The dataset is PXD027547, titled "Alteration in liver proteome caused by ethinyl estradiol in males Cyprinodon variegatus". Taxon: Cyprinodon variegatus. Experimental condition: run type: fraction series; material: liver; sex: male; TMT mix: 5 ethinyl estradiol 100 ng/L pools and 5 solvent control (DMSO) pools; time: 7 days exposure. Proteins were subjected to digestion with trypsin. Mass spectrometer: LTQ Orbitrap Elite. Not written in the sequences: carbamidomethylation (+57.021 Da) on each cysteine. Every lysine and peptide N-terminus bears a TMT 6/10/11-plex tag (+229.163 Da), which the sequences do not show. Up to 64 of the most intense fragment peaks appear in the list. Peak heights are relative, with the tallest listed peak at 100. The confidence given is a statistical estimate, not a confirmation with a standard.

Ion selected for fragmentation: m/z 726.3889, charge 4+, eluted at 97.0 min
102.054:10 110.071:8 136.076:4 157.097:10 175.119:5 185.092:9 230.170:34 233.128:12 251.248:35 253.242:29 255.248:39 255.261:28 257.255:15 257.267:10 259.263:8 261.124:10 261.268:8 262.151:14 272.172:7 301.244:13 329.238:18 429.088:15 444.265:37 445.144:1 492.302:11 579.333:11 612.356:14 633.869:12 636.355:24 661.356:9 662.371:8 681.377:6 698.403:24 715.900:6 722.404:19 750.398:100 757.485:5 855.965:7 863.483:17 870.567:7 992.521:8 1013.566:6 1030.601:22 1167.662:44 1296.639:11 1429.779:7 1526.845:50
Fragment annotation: 175.119 -> y1 +R; 272.172 -> y2 +P; 757.485 -> y4 +QK; 870.567 -> y5 +I; 1030.601 -> y6 +C; 1167.662 -> y7 +H; 633.869 -> y8^2+ +V; 1526.845 -> y10 +PY; 855.965 -> y12^2+ +PS; 329.238 -> b1 +V; 492.302 -> b2 +Y; 579.333 -> b3 +S; 636.355 -> b4 +G; 750.398 -> b5 +N; 863.483 -> b6 +I; 992.521 -> b7 +E; 301.244 -> a1; 722.404 -> a5; 157.097 -> internal-PS-CO; 185.092 -> internal-PS; 233.128 -> internal-PY-CO; 261.124 -> internal-PY; 102.054 -> imm. E; 110.071 -> imm. H; 136.076 -> imm. Y; 230.170 -> whole tag
Best candidate: VYSGNIEAEPSPYVHCIQKPR (99%)
Modifications: only the fixed ones
Chemical formula: C124[13C]8H206N32[15N]2O37S
Calculated monoisotopic mass: 2901.5213 Da
Precursor mass error: +1.8 ppm
Share of listed intensity explained: 59%
Bonds covered: 16 of 20
Protein: Retinoic acid receptor responder protein 2 (A0A3Q2D8T0)
Residues: 112-132
Species: Cyprinodon variegatus
Residues the ladder does not order: A8-E9, P10-S11, P12-Y13, Q18-K19